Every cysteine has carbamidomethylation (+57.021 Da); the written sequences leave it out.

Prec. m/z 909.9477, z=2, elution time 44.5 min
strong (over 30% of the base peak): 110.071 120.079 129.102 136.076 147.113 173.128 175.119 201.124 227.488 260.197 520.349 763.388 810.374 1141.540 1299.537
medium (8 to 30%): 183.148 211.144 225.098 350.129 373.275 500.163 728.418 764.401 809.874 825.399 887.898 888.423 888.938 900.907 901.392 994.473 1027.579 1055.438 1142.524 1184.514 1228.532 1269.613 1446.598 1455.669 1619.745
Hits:
#1 SIYGEKFDDEN(deam)FILK (confidence 0.99)
Mods: deamidation on N11
Formula: C84H123N17O28
Monoisotopic mass: 1817.8723 Da
Error: +4.7 ppm
Share of listed intensity explained: 58%
Bonds covered: 9 of 14
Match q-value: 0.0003
Order taken from the database: S1-I2, Y3-E5, D8-E10
Fragment assignments:
120.079 Imm-F
129.102 y(1)-H2O
136.076 Imm-Y
147.113 y(1)
173.128 a(2)
201.124 b(2)
260.197 y(2)
373.275 y(3)
520.349 y(4)
809.874 y(13)++
810.374 y(13)++ iso1
825.399 b(7)
994.473 y(8)
1141.540 y(9)
1184.514 b(10)
1269.613 y(10)
1299.537 b(11)
1446.598 b(12)

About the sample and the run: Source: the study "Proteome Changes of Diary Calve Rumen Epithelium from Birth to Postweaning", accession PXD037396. Species: Bos taurus. The sample: strain: Holstein; material: rumen epithelium. Peptides were produced with trypsin as the protease. Run on Q Exactive HF, fragmented with HCD.